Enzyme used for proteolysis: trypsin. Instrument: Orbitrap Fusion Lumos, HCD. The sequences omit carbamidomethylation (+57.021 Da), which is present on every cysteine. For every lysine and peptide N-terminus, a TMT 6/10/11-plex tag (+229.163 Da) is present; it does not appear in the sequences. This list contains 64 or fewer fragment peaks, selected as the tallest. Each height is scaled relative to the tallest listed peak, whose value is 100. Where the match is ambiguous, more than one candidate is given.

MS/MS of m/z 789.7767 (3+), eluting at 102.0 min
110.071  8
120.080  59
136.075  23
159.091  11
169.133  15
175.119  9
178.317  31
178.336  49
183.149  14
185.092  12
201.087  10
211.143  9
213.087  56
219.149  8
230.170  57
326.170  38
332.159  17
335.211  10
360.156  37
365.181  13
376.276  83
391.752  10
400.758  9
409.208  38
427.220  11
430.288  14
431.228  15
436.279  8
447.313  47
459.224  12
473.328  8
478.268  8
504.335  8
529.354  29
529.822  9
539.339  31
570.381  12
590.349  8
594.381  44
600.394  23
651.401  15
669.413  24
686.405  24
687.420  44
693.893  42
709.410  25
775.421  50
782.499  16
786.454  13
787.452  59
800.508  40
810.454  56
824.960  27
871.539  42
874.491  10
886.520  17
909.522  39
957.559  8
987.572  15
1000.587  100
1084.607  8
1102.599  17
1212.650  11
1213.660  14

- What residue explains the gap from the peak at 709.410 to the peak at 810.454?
  The gap comes to 101.044. The residue that fits is threonine (T), residue mass 101.048.

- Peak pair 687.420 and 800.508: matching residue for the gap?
  Difference 113.088, in line with leucine or isoleucine (L/I) (residue mass 113.084).

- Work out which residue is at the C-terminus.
  K, that is, lysine.

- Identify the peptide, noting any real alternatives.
  SLVASLAEPDFVVTDFAK (prob. 0.99)

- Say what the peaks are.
  m/z 376.276: y1
m/z 447.313: y2
m/z 594.381: y3
m/z 709.410: y4
m/z 810.454: y5
m/z 909.522: y6
m/z 430.288: b2
m/z 529.354: b3
m/z 600.394: b4
m/z 687.420: b5
m/z 800.508: b6
m/z 871.539: b7
m/z 1000.587: b8
m/z 669.413: b5-H2O
m/z 782.499: b6-H2O
m/z 185.092: int PD-CO
m/z 201.087: int AE
m/z 213.087: int PD
m/z 360.156: int PDF
m/z 459.224: int PDFV
m/z 120.080: imm(F)
m/z 230.170: whole tag